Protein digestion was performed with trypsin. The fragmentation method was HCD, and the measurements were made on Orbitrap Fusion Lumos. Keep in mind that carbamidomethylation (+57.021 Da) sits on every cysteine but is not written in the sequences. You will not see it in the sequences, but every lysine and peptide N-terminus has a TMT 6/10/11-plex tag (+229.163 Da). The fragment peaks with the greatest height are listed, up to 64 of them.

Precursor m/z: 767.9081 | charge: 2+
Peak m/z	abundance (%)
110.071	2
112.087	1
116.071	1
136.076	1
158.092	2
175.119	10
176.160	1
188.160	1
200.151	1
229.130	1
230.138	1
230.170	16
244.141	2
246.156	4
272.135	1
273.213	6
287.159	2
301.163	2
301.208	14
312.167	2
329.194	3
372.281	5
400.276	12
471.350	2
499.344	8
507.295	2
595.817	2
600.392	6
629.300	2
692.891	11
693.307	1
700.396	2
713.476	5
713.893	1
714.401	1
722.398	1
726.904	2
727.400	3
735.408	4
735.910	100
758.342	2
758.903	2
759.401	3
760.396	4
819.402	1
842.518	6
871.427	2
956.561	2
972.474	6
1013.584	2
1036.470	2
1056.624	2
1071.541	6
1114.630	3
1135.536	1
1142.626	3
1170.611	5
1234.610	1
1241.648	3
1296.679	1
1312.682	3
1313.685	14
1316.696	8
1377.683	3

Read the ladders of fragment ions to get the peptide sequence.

Precursor m/z 767.9081, charge 2+, neutral mass 1533.802 Da.

The y ions, taken from the C-terminus, build up from water plus a proton (19.018):
y1 175.119: +156.101 = R
y2 246.156: +71.037 = A
y(n) 1036.470: +790.314 = a stretch of undetermined residues
y(n) 1135.536: +99.066 = V
y(n) 1234.610: +99.074 = V
Subtracting the last y ion from MH+: 300.20 = A with the terminal +229.16

For the b series, read from the N-terminus and start from a proton (1.007):
b1 301.208: +300.201 = A with the terminal +229.16
b2 400.276: +99.068 = V
b3 499.344: +99.068 = V
b4 600.392: +101.048 = T
b5 713.476: +113.084 = L/I
b6 842.518: +129.042 = E
b7 956.561: +114.043 = N
b8 1013.584: +57.023 = G
b9 1142.626: +129.042 = E
Whole peptide (MH+, less water) minus the last b ion: 374.17 = a stretch of undetermined residues

b 1142.626 plus y 246.156 differs from the neutral mass plus two protons by 147.03 = M(+15.99)

The matched sequence, AVVTLENGEM[+15.9949]AR, has a theoretical mass of 1533.802 Da. The masses do not tell L from I, so that choice is not read from the ladders.

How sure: 0.99
Assigned peaks:
ion	m/z
imm(R-NH3)	112.09
y1-NH3	158.09
y1	175.12
y2-NH3	229.13
cleaved tag	230.17
y2	246.16
a1	273.21
b1	301.21
y3-CH4SO	329.19
a2	372.28
b2	400.28
a3	471.35
b3	499.34
b4	600.39
y6-CH4SO	629.30
b5	713.48
precursor-CH4SO 2+	735.91
y7-CH4SO	758.34
precursor-H2O 2+	758.90
precursor-NH3 2+	759.40
b6	842.52
y8-CH4SO	871.43
b7	956.56
y9-CH4SO	972.47
b8	1013.58
y9	1036.47
y10-CH4SO	1071.54
a9	1114.63
y10	1135.54
b9	1142.63
y11-CH4SO	1170.61
y11	1234.61